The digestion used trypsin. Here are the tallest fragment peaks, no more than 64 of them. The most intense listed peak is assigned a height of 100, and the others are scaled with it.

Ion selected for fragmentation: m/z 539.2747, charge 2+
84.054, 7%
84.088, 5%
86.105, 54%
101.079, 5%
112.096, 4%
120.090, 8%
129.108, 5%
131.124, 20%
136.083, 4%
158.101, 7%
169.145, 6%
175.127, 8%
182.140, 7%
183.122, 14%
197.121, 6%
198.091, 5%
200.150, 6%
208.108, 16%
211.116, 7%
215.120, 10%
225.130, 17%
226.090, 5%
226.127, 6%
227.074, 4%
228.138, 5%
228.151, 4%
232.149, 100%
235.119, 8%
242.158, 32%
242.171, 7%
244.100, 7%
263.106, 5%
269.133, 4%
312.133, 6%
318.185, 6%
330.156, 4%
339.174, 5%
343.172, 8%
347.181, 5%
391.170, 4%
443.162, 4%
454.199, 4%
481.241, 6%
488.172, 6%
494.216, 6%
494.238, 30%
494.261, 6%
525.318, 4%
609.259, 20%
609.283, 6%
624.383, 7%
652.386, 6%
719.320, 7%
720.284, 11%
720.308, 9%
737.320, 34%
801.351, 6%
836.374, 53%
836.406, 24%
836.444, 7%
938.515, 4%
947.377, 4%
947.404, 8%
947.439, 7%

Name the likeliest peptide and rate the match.
1) LQVQDFDGR - secure, 98%

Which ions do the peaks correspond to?
494.238 = y4+; 609.259 = y5+; 719.320 = y6-H2O+; 720.284 = y6-NH3+; 737.320 = y6+; 836.374 = y7+; 947.439 = y8-NH3+

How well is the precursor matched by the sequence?
By calculation the m/z is 539.2698, which means an error of +9.1 ppm.